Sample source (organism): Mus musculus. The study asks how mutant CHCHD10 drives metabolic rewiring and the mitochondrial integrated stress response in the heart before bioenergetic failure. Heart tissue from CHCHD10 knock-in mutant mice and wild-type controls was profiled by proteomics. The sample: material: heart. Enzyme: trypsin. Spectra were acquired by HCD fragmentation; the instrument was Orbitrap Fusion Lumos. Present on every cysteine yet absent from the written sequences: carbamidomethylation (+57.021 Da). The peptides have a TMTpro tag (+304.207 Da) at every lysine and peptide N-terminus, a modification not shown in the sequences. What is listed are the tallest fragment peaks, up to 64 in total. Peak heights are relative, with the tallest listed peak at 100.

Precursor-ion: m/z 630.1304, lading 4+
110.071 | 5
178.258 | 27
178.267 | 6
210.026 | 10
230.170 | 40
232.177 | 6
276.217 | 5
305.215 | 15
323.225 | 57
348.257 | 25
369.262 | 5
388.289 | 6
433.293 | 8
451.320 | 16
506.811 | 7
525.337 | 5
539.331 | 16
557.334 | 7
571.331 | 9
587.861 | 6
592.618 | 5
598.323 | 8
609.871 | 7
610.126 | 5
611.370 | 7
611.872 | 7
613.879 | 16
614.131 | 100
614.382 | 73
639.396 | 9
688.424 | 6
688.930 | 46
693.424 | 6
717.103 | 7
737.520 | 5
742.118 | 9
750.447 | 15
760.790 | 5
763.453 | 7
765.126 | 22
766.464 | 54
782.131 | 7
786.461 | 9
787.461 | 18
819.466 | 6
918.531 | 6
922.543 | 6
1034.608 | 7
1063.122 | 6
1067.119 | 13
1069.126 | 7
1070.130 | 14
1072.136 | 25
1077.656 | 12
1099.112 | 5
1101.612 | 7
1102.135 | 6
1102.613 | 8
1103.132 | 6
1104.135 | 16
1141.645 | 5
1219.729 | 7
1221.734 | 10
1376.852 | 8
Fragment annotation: y_1 +K (451.320); y_3 +NQ (693.424); y_4 +G (750.447); y_7 +PPK (1376.852); y_7 2+ (688.930); b_1 +K (737.520); b_1 2+ (369.262); b_3 2+ +GA (433.293); b_4 2+ +M(ox) (506.811); b_5 +E (1141.645); b_5 2+ (571.331); b_5-CH4SO (1077.656); parent-CH4SO 4+ (614.131); intact tag (305.215); parent-CH4SO 4+ M+1 (614.382)
Proposed peptides: {"KGAM(ox)EPPKGNQK": "good"}
PTMs: oxidation on M4
Mass error: +1.3 ppm
Share of listed intensity explained: 36%
Cleavages seen: 7 of 11
Source protein: Myomesin-1 (Myom1, Q62234)
Residues: 1654-1665
Species: Mus musculus
Measured neutral mass: 2516.492 Da